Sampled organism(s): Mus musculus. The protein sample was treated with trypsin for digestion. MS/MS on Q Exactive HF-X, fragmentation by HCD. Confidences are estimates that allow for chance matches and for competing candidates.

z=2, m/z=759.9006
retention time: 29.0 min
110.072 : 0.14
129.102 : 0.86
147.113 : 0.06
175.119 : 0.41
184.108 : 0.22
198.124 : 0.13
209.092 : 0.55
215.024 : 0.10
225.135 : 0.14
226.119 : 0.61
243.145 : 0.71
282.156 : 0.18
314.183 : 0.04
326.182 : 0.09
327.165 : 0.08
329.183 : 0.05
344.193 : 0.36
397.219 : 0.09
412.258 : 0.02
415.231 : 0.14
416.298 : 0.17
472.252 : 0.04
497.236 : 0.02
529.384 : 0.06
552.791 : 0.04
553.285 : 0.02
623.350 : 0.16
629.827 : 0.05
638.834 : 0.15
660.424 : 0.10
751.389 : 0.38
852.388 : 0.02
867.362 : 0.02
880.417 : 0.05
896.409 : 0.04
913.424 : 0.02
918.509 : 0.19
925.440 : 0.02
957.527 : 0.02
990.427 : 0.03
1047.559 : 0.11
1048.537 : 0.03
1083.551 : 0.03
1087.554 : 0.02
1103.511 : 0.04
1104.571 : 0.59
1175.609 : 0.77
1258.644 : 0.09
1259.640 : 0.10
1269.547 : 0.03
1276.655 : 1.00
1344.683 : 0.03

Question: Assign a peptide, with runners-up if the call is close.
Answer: NKTAGEEEMIKIR (very strong)

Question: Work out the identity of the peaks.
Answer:
y1	175.119
b2-H2O	225.135
b2-NH3	226.119
b2	243.145
b3-H2O	326.182
b3-NH3	327.165
b3	344.193
b4-H2O	397.219
b4	415.231
y3	416.298
b5	472.252
y4	529.384
y9++	552.791
y11-H2O++	629.827
y11++	638.834
y5	660.424
p-NH3++	751.389
y7	918.509
b9	990.427
y8	1047.559
y9-NH3	1087.554
b10	1103.511
y9	1104.571
y10	1175.609
y11-H2O	1258.644
y11-NH3	1259.640
y11	1276.655
b12	1344.683

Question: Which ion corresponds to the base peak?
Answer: m/z 1276.655 = y11; the last 11 residues (TAGEEEMIKIR), charge 1+.

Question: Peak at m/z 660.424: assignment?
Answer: m/z 660.424 is identified as y5, representing the last 5 residues (MIKIR), charge 1+.

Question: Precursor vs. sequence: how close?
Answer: From the calculated m/z, 759.9009, an error of -0.3 ppm follows.